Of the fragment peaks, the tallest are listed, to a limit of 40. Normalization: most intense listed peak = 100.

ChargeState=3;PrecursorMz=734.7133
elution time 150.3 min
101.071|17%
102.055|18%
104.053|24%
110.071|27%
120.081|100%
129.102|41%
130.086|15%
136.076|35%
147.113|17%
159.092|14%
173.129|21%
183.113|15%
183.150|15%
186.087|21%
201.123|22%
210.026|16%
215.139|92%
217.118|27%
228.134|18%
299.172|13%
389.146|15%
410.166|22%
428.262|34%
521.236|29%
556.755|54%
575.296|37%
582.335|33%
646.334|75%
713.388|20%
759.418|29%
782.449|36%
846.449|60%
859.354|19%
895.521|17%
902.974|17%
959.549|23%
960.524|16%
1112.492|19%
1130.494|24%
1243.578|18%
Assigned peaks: y(2)+ +PV at 215.139, y(4)+ +GR at 428.262, y(5)+ +M(ox) at 575.296, y(6)+ +A at 646.334, y(7)+ +L at 759.418, y(8)+ +S at 846.449, b(9)+ at 859.354, y(6)-CH4SO+ at 582.335, y(8)-CH4SO+ at 782.449, b(5)-H2O+ at 410.166, b(12)-H2O+ at 1112.492, int(VT-CO) at 173.129, int(VT-H2O) at 183.113, int(VT) at 201.123, Imm-M at 104.053
Likeliest peptide: DGPSAGC(cam)TIVTALLSLAM(ox)GRPV (0.90)
Modified residues: carbamidomethylation on C7 and oxidation on M18; Formula: C93H160N26O31S2; Calculated monoisotopic mass: 2201.1184 Da; Precursor mass error: -0.2 ppm; Bonds covered: 7 of 21; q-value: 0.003; Taxon: Homo sapiens; Precursor neutral mass: 2201.118 Da; Order not fixed by the main ion series: D1-I9, V10-L14, G19-R20, P21-V22

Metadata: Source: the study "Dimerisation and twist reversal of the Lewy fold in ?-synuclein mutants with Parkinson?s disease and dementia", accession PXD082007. The specimen is from Homo sapiens. Sample conditions: material: brain; extract: sarkosyl-insoluble fraction; method: label-free LC-MS/MS, Q Exactive Plus. The peptides result from digestion with trypsin. Peptides were fragmented with HCD.